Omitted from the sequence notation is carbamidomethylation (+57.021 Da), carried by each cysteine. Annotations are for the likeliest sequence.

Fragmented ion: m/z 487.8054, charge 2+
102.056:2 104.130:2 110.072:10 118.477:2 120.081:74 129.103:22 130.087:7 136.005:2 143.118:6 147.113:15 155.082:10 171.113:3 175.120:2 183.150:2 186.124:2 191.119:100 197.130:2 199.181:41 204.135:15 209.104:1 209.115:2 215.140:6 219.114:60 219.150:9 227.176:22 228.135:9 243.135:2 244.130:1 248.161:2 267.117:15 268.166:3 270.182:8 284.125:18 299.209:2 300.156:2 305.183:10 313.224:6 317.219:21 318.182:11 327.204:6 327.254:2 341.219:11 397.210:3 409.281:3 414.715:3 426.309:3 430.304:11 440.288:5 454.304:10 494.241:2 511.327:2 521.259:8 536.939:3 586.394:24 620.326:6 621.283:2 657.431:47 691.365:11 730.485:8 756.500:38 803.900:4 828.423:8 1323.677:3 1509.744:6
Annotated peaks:
147.113 y1 +K
204.135 y2 +G
317.219 y3 +L
430.304 y4 +L
586.394 y6 +GV
657.431 y7 +A
756.500 y8 +V
219.114 b2 +AF
318.182 b3 +V
129.103 y1-H2O
130.087 y1-NH3
186.124 y2-H2O
299.209 y3-H2O
191.119 a2
143.118 int(VA-CO)
171.113 int(VA)
199.181 int(LL-CO)
227.176 int(LL)
228.135 int(VAG)
270.182 int(GVL)
327.204 int(VAGV)
341.219 int(AGVL)
120.081 imm. F
Interpretation: AFVAGVLLGK, near certain
Elemental formula: C47H79N11O11; Calculated mass: 973.5961 Da; Precursor error: +0.2 ppm; Intensity explained: 73%; Bonds covered: 7 of 9; Protein match: TATA box-binding protein-associated factor RNA polymerase I subunit A (Taf1a, P97357); Taxon: Mus musculus; Order not fixed by the main ion series: A1-F2, G5-V6

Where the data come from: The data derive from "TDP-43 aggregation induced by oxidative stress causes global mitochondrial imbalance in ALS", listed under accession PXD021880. The specimen is from Mus musculus. The enzyme used for digestion was trypsin. Acquired on Q Exactive HF. Fragments with a clear isotope pattern were recalculated as singly charged ions.